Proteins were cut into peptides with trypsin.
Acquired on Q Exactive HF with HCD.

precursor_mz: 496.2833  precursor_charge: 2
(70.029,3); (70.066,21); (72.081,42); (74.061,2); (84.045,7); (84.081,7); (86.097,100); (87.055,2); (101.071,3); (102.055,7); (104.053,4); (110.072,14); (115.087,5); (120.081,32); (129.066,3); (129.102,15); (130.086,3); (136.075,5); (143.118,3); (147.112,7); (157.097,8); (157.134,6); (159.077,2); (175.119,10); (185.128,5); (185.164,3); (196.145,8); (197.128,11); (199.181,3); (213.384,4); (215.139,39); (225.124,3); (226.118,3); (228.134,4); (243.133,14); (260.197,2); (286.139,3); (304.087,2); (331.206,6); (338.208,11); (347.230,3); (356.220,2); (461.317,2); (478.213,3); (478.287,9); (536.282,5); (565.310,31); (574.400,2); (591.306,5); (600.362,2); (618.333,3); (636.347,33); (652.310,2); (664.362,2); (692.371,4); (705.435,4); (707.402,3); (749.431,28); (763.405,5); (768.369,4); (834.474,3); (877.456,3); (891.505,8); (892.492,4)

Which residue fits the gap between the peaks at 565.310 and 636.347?
The spacing comes out at 71.037. That corresponds to alanine (A), residue mass 71.037.

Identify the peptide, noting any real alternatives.
1) EILASFGVR (0.99)

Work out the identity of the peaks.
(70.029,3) [?]; (70.066,21) [?]; (72.081,42) [Imm-V]; (74.061,2) [?]; (84.045,7) [Imm-E-H2O]; (84.081,7) [?]; (86.097,100) [Imm-L/I]; (87.055,2) [?]; (101.071,3) [?]; (102.055,7) [a1]; (104.053,4) [?]; (110.072,14) [?]; (115.087,5) [?]; (120.081,32) [Imm-F]; (129.066,3) [?]; (129.102,15) [int. GV-CO]; (130.086,3) [?]; (136.075,5) [?]; (143.118,3) [?]; (147.112,7) [?]; (157.097,8) [int. GV]; (157.134,6) [int. LA-CO]; (159.077,2) [int. AS]; (175.119,10) [y1]; (185.128,5) [int. LA]; (185.164,3) [?]; (196.145,8) [?]; (197.128,11) [?]; (199.181,3) [?]; (213.384,4) [?]; (215.139,39) [a2]; (225.124,3) [b2-H2O]; (226.118,3) [?]; (228.134,4) [?]; (243.133,14) [b2]; (260.197,2) [?]; (286.139,3) [?]; (304.087,2) [?]; (331.206,6) [y3]; (338.208,11) [b3-H2O]; (347.230,3) [?]; (356.220,2) [b3]; (461.317,2) [?]; (478.213,3) [?]; (478.287,9) [?]; (536.282,5) [?]; (565.310,31) [y5]; (574.400,2) [?]; (591.306,5) [?]; (600.362,2) [?]; (618.333,3) [y6-H2O]; (636.347,33) [y6]; (652.310,2) [?]; (664.362,2) [?]; (692.371,4) [?]; (705.435,4) [?]; (707.402,3) [?]; (749.431,28) [y7]; (763.405,5) [?]; (768.369,4) [?]; (834.474,3) [?]; (877.456,3) [?]; (891.505,8) [?]; (892.492,4) [?]

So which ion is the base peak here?
m/z 86.097 is due to Imm-L/I, that is, the immonium ion of leucine or isoleucine.

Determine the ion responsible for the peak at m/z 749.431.
The m/z 749.431 peak is y7, meaning the last 7 residues (LASFGVR), charge 1+.

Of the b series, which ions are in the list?
b2 and b3.

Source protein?
Succinate--CoA ligase [ADP-forming] subunit beta (sucC, A0A1H4PDT6, Maribacter dokdonensis), residues 10 to 18.